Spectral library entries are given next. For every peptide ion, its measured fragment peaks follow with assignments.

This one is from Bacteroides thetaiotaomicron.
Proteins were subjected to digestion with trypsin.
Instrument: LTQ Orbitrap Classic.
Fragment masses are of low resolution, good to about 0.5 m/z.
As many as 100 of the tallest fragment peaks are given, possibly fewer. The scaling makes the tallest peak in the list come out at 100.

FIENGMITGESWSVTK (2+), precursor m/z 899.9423
340.30 [7];
409.27 [2];
427.34 [3];
434.34 [4] (y4);
544.15 [3] (b5-NH3);
552.38 [9];
556.38 [4];
562.23 [2];
574.34 [100];
620.49 [5] (y5);
621.34 [3] (y5 iso1);
635.37 [3];
637.66 [3];
639.40 [2];
647.40 [4];
651.43 [4];
652.45 [4];
655.47 [2];
657.27 [2];
664.79 [4];
665.48 [30];
668.71 [2];
669.57 [3];
674.33 [3] (b6-H2O);
675.21 [7] (b6-NH3);
682.55 [2];
687.46 [23];
692.38 [3] (b6);
707.42 [14] (y6);
724.04 [2];
724.74 [3];
729.30 [3];
731.73 [4];
734.36 [12];
741.16 [3];
748.37 [3];
749.38 [8];
750.45 [4];
751.46 [7];
752.37 [17];
758.36 [2];
760.64 [4];
766.55 [2];
767.47 [5];
768.49 [5];
769.80 [6];
778.46 [3];
784.43 [2];
786.73 [5];
787.62 [2];
788.29 [9] (b7-NH3);
795.54 [2];
805.38 [5] (b7);
806.57 [3] (b7 iso1);
809.50 [2];
818.38 [4];
819.17 [4];
820.57 [2];
823.91 [2];
825.51 [2];
831.98 [2];
833.48 [3];
836.54 [6] (y7);
845.55 [2];
847.21 [2];
848.15 [2];
853.38 [2];
856.71 [3];
863.53 [7];
864.42 [2];
868.15 [2];
869.36 [3];
871.34 [4];
872.44 [8];
873.64 [3];
875.56 [3] (y8-H2O);
877.18 [8];
880.89 [5];
881.57 [60];
882.61 [12];
883.68 [2];
885.36 [6];
888.31 [4];
890.28 [11];
891.16 [8];
893.62 [3] (y8);
994.53 [36] (y9);
1075.52 [2] (b10-NH3);
1088.26 [2];
1092.52 [4] (b10);
1107.58 [13] (y10);
1238.61 [4] (y11);
1295.75 [3] (y12);
1347.28 [2];
1365.68 [3] (b12);
1409.51 [3];
1521.73 [2] (y14-NH3);
1533.81 [2] (b14-H2O);
1534.65 [2];
1551.44 [3]
P(correct): 90%

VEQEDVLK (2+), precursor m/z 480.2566
147.12 [3] (y1);
151.99 [1];
166.08 [4];
183.12 [2];
201.12 [17] (a2);
215.17 [2];
218.18 [1];
219.14 [1];
229.11 [25] (b2);
231.13 [2];
233.26 [1];
243.25 [1];
244.04 [1];
245.20 [1];
246.88 [2];
248.27 [1];
251.22 [2];
260.26 [2];
261.36 [3];
262.28 [1];
278.25 [1];
279.24 [11];
280.23 [1];
292.28 [1];
294.43 [2];
296.33 [1];
320.37 [1];
329.20 [1];
330.18 [2];
333.22 [1];
346.20 [1];
347.25 [2];
348.32 [3];
349.30 [1];
357.20 [5] (b3);
358.24 [3];
359.22 [3] (y3);
364.28 [1];
365.65 [2];
366.30 [7] (y6^2);
369.26 [1];
373.27 [2];
391.29 [2];
404.22 [1];
405.23 [2];
407.03 [1];
413.00 [1];
414.96 [1];
417.31 [1];
421.99 [2];
430.73 [5] (y7^2);
435.55 [1];
439.19 [1];
444.22 [1];
452.19 [3];
454.19 [1];
456.60 [2];
457.49 [1];
459.34 [1];
461.33 [22];
462.35 [15];
463.42 [20];
464.46 [1];
465.49 [1];
467.65 [4];
470.55 [63];
471.51 [28];
473.38 [2];
574.47 [2];
587.55 [2];
601.47 [3];
603.39 [12] (y5);
700.28 [3] (b6);
713.48 [4] (y6-H2O);
714.44 [4] (y6-NH3);
715.58 [5];
716.58 [4];
731.45 [100] (y6);
795.70 [2];
807.16 [2];
811.51 [1];
813.27 [7];
842.51 [2] (y7-H2O);
860.49 [6] (y7)
P(correct): 99%

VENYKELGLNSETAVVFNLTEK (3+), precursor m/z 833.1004
276.13 [5] (y2);
377.26 [15] (y3);
385.38 [8];
490.40 [8] (y4);
498.44 [5];
586.38 [4] (y5-H2O);
602.27 [7];
604.37 [34] (y5);
605.40 [7] (y5 iso1);
624.43 [5] (b11^2);
674.48 [6];
680.09 [6];
684.32 [5];
689.14 [13] (b12^2);
696.46 [8];
701.34 [7];
702.33 [5];
710.53 [5];
712.69 [5];
717.52 [6];
726.57 [4] (y13^2);
730.66 [6];
733.26 [5];
734.26 [5];
739.47 [13] (b13^2);
750.68 [6];
751.47 [73] (y6);
752.40 [17] (y6 iso1);
757.25 [10] (y20^3);
758.21 [5];
761.04 [4];
763.27 [4];
764.57 [4];
766.10 [28] (b14-H2O^2);
767.05 [5];
767.80 [8];
768.80 [7];
772.40 [5];
773.26 [7];
775.11 [35] (b14^2);
779.22 [5];
788.29 [6];
789.32 [4];
802.23 [12];
805.10 [5];
806.15 [7];
807.14 [8];
809.37 [6];
810.49 [11];
811.70 [9];
814.43 [18];
815.65 [100] (b15-H2O^2);
816.59 [15];
817.48 [9];
818.72 [16];
819.64 [8];
820.90 [14];
821.56 [59];
823.44 [8];
824.29 [11] (b15^2);
850.51 [52] (y7);
851.52 [13] (y7 iso1);
856.95 [5];
859.99 [7];
860.62 [6];
865.33 [28];
866.26 [6];
873.96 [49] (b16^2);
874.61 [16];
876.42 [11] (b7);
933.51 [8] (b8);
938.86 [18];
947.41 [22] (b17^2);
948.10 [18];
949.51 [40] (y8);
950.59 [11] (y8 iso1);
969.54 [6];
995.51 [4];
996.44 [7];
997.29 [5];
1004.67 [24] (b18^2);
1020.47 [11] (y9);
1021.69 [6];
1046.74 [18] (b9);
1051.95 [13];
1052.63 [10];
1053.34 [4];
1061.33 [74] (b19^2);
1062.35 [4];
1102.92 [20];
1103.60 [4] (y10-H2O);
1111.77 [41] (b20^2);
1121.64 [18] (y10);
1122.73 [7] (y10 iso1);
1126.32 [5];
1134.85 [4];
1167.54 [14];
1175.97 [18] (b21^2);
1176.62 [29];
1376.66 [4] (b12)
P(correct): 99%

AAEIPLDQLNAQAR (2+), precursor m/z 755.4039
243.19 [2];
246.17 [3] (y2);
272.08 [7] (b3);
340.33 [2];
357.08 [7];
358.23 [2];
367.16 [1];
374.28 [5] (y3);
385.12 [11] (b4);
439.18 [1];
445.40 [7] (y4);
482.25 [2];
495.79 [1];
496.40 [2];
511.22 [1];
523.36 [1];
554.55 [2];
555.44 [1];
559.37 [11] (y5);
560.39 [3] (y5 iso1);
563.58 [57] (y10^2);
564.55 [1];
573.36 [3];
574.32 [2];
590.26 [1];
595.44 [3] (b6);
596.52 [1] (b6 iso1);
606.38 [2];
607.81 [2];
609.10 [1];
620.08 [16] (y11^2);
622.24 [1];
623.30 [2];
624.66 [4];
625.48 [1];
636.42 [1];
639.25 [1];
650.33 [2];
654.52 [2];
672.53 [4] (y6);
673.47 [1] (y6 iso1);
681.33 [1];
683.29 [1];
684.55 [3] (y12^2);
690.58 [2];
693.41 [2];
694.45 [2];
698.59 [1];
701.25 [5];
710.34 [6] (b7);
711.37 [14] (y13-H2O^2 or y13-NH3^2);
712.43 [2];
718.79 [1];
719.47 [2];
720.43 [2];
725.40 [2];
727.79 [2];
728.71 [4];
730.97 [1];
735.16 [2];
736.32 [2];
737.44 [27];
738.35 [17];
739.31 [4];
741.50 [2];
743.59 [2];
746.19 [6];
747.18 [8];
800.50 [8] (y7);
801.58 [2] (y7 iso1);
838.51 [3] (b8);
843.71 [2];
865.64 [1];
915.43 [8] (y8);
916.61 [2] (y8 iso1);
951.54 [5] (b9);
952.67 [3] (b9 iso1);
957.61 [2];
991.31 [1];
992.49 [1];
1001.10 [2];
1028.59 [2];
1065.15 [2];
1065.81 [1];
1066.67 [2];
1108.70 [3];
1109.73 [2];
1119.57 [2];
1125.66 [100] (y10);
1126.71 [49] (y10 iso1);
1136.53 [3] (b11);
1137.59 [3];
1211.50 [1];
1238.83 [1];
1239.92 [1];
1247.01 [1];
1264.56 [4] (b12);
1265.59 [3] (b12 iso1);
1335.69 [3] (b13);
1336.70 [2] (b13 iso1)
P(correct): 99%